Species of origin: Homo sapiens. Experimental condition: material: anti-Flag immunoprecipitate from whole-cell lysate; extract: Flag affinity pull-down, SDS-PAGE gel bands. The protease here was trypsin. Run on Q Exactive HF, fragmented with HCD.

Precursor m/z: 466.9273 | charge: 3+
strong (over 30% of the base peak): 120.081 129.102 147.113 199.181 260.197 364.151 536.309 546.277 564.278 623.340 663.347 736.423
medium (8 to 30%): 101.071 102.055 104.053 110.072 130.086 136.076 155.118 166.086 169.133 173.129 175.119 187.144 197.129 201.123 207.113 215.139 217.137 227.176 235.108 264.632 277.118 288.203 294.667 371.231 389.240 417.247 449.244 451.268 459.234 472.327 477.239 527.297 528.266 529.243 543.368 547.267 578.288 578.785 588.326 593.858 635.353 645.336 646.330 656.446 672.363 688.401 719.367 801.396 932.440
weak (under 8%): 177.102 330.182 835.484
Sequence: KFNSSVLSFEIK (prob. 0.99)
PTMs: none
Chemical formula: C65H103N15O19
Share of listed intensity explained: 53%
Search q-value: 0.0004
Protein's organism: Homo sapiens
Neutral mass: 1397.760 Da
Order not fixed by the main ion series: K1-S5
Annotated peaks:
m/z 147.113: y1
m/z 260.197: y2
m/z 389.240: y3
m/z 536.309: y4
m/z 623.340: y5
m/z 736.423: y6
m/z 564.278: b5
m/z 663.347: b6
m/z 129.102: y1-H2O
m/z 130.086: y1-NH3
m/z 371.231: y3-H2O
m/z 459.234: b4-H2O
m/z 645.336: b6-H2O
m/z 635.353: a6
m/z 173.129: int(LS-CO)
m/z 201.123: int(LS)
m/z 207.113: int(SF-CO)
m/z 235.108: int(SF)
m/z 277.118: int(FE)
m/z 364.151: int(SFE)
m/z 102.055: imm E
m/z 120.081: imm F